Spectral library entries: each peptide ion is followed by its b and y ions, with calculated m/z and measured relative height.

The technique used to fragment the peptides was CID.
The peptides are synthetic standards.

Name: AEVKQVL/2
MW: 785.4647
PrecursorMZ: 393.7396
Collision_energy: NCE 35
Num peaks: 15
132.102 260 y1
201.087 450 b2
231.170 100 y2
244.166 50 y4^2
278.658 10 b5^2
293.700 20 y5^2
300.155 110 b3
328.192 140 b6^2
358.221 50 y6^2
359.229 20 y3
428.250 30 b4
487.324 330 y4
556.309 110 b5
586.392 949 y5
655.377 999 b6

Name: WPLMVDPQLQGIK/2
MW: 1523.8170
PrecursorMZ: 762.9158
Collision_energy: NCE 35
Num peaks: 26
260.197 20 y2
284.139 60 b2
317.218 50 y3
343.713 20 y6^2
397.223 220 b3
445.277 50 y4
499.287 10 y9^2
528.264 90 b4
558.361 60 y5
564.808 10 y10^2
621.350 50 y11^2
627.332 150 b5
669.876 370 y12^2
686.420 20 y6
742.359 599 b6
783.472 999 y7
898.499 500 y8
967.471 40 b8
997.568 450 y9
1080.555 50 b9
1128.608 300 y10
1208.613 30 b10
1241.692 200 y11
1265.635 30 b11
1338.745 40 y12
1378.719 60 b12

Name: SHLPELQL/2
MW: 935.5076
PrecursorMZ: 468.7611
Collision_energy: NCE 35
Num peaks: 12
225.098 10 b2
260.160 80 y2
338.182 40 b3
339.184 80 b6^2
373.245 50 y3
403.214 999 b7^2
425.245 20 y7^2
435.235 10 b4
564.278 90 b5
599.340 20 y5
677.362 190 b6
805.420 290 b7

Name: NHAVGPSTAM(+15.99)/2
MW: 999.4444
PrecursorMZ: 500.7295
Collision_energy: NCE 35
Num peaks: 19
166.053 430 y1
237.090 270 y2
252.109 60 b2
323.146 120 b3
338.138 170 y3
382.688 20 b8^2
418.206 80 b9^2
422.215 699 b4
425.170 40 y4
443.708 50 y9^2
479.236 609 b5
522.223 130 y5
576.289 40 b6
579.244 719 y6
663.321 230 b7
678.313 70 y7
749.350 30 y8
764.369 290 b8
835.406 999 b9